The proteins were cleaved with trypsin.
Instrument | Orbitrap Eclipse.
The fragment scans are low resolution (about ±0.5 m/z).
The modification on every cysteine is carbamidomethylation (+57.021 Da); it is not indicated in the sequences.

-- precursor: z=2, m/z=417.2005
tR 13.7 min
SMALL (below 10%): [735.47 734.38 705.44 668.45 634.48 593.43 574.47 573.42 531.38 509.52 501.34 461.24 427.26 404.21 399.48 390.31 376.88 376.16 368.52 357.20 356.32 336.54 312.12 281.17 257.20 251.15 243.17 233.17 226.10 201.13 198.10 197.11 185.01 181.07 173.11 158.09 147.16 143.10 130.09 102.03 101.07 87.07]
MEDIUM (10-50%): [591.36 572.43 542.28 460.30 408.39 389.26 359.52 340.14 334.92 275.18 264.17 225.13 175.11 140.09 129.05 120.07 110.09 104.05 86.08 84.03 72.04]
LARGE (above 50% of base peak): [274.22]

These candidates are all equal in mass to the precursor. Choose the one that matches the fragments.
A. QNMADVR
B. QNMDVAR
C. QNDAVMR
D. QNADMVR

A. Compare the matched b and y ions: 7 for A, 5 for B, 4 for C and 5 for D.

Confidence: confident, 99%
Assigned peaks:
72.04: imm(V)
101.07: a1
104.05: imm(M)
158.09: y1-NH3
175.11: y1
225.13: b2-H2O
243.17: b2
257.20: y2-NH3
274.22: y2
356.32: b3-H2O
357.20: b3-NH3
389.26: y3
390.31: y3 iso1
408.39: parent-H2O^2
427.26: b4-H2O
460.30: y4
461.24: y4 iso1
542.28: b5-H2O
591.36: y5
705.44: y6